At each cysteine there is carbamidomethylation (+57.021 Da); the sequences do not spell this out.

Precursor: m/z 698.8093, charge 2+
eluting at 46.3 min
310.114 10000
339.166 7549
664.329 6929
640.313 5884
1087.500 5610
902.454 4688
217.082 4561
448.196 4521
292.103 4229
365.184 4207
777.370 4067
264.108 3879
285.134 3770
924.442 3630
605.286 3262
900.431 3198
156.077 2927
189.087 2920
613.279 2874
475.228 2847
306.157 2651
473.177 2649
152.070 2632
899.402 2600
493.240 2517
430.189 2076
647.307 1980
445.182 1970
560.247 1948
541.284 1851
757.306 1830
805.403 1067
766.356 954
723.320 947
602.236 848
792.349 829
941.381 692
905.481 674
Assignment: GN[Deamidated]HYFHFQSMK (confidence 80%)
Measured neutral mass: 1395.604 Da
Peak identities:
310.114 10000 <b3+>
339.166 7549 <unknown>
664.329 6929 <unknown>
640.313 5884 <y5+>
1087.500 5610 <y8+>
902.454 4688 <unknown>
217.082 4561 <unknown>
448.196 4521 <internal-HYF>
292.103 4229 <b3-H2O+>
365.184 4207 <y3+>
777.370 4067 <y6+>
264.108 3879 <unknown>
285.134 3770 <unknown>
924.442 3630 <y7+>
605.286 3262 <unknown>
900.431 3198 <unknown>
156.077 2927 <unknown>
189.087 2920 <unknown>
613.279 2874 <unknown>
475.228 2847 <y4-H2O+>
306.157 2651 <unknown>
473.177 2649 <b4+>
152.070 2632 <unknown>
899.402 2600 <unknown>
493.240 2517 <y4+>
430.189 2076 <unknown>
647.307 1980 <unknown>
445.182 1970 <a4+>
560.247 1948 <unknown>
541.284 1851 <unknown>
757.306 1830 <b6+>
805.403 1067 <unknown>
766.356 954 <unknown>
723.320 947 <unknown>
602.236 848 <b5-H2O+>
792.349 829 <unknown>
941.381 692 <unknown>
905.481 674 <unknown>

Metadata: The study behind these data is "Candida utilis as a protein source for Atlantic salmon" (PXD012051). The sample comes from Salmo salar. Digested with trypsin. Data were collected on Q Exactive.